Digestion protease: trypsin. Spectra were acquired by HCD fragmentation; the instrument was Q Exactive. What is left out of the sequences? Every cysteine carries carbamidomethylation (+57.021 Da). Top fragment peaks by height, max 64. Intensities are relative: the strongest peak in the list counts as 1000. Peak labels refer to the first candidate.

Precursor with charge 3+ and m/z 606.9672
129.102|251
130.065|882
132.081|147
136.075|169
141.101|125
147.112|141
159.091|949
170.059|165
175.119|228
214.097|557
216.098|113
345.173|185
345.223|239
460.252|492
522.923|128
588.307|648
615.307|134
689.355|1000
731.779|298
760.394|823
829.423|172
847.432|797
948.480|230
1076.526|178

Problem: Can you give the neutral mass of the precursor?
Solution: First m/z − 1.00728, then × 3: 1817.880 Da.

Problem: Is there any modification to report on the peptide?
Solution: Yes, the peptide is modified: a diglycine remnant of ubiquitin on K3.

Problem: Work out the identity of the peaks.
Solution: y_6 at 689.36; imm(W) at 159.09; y_7 at 760.39; y_8 at 847.43; y_5 at 588.31; y_4 at 460.25; y_3 at 345.22; y_9 at 948.48; y_1 at 175.12; a_2 at 345.17; y_10 at 1076.53; y_8-H2O at 829.42; b_3 at 615.31

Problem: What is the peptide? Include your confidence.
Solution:
  WWK[GG]QQTSATQDAVR (0.99)

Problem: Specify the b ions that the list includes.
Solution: b3.

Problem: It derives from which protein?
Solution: Lysosomal alpha-mannosidase (Man2b1, O09159), residues 127 to 140.

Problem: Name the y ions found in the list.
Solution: y1, y3, y4, y5, y6, y7, y8, y9 and y10.